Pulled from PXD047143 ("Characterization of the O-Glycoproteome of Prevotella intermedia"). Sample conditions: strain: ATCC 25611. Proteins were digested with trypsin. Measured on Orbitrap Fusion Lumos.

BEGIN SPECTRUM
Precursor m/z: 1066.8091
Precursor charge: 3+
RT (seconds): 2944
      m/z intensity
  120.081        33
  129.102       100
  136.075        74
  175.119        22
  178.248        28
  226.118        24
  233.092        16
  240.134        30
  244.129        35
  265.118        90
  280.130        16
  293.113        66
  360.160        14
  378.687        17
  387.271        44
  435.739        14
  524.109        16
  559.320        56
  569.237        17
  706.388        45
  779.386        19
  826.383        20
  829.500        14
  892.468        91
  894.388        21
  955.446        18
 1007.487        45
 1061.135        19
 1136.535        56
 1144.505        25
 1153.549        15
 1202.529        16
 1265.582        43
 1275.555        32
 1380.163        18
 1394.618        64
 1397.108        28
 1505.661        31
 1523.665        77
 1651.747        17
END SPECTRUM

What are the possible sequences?
EYIDKFDYTDEQKEEEEDWFGDLVR
How sure: secure

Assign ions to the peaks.
y7 (892.468), a2 (265.118), y12 (1523.665), imm(Y) (136.075), b2 (293.113), y11 (1394.618), y9 (1136.535), y5 (559.320), y6 (706.388), y8 (1007.487), y3 (387.271), y10 (1265.582), DK internal (244.129), imm(F) (120.081), y20++ (1275.555), y12-H2O (1505.661), y22++ (1397.108), y18++ (1144.505), y1 (175.119), b7-NH3 (894.388), y13++ (826.383), prec-NH3+++ (1061.135), y13 (1651.747)